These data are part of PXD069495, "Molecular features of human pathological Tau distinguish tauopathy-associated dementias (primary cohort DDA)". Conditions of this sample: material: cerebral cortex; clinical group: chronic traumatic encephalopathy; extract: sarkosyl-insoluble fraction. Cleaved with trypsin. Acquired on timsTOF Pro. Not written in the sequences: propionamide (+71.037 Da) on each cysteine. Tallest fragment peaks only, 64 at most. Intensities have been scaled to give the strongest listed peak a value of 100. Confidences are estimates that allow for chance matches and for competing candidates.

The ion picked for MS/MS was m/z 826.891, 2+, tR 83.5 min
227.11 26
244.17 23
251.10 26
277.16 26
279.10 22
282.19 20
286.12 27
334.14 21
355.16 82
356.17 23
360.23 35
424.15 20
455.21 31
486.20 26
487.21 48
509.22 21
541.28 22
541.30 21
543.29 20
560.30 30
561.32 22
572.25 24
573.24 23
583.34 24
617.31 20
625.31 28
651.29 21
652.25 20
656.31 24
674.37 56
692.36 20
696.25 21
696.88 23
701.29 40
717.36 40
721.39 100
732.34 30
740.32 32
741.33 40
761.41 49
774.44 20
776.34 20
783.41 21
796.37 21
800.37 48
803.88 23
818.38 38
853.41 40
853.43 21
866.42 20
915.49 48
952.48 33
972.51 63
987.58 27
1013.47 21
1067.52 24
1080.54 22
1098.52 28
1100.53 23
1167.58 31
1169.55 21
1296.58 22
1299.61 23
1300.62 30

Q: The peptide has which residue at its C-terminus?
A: K, that is, lysine.

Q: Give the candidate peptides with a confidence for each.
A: PEQMSQVLDAMFEK
Chance of being right: 99%
Runners-up: none

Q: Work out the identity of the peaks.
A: 355.16 b3 | 800.37 b7 | 853.41 y7 | 701.29 b6 | 818.38 parent-NH3²⁺ | 952.48 y8 | 740.32 y6 | 1167.58 y10 | 625.31 y5 | 486.20 b4 | 227.11 b2 | 573.24 b5 | 1080.54 y9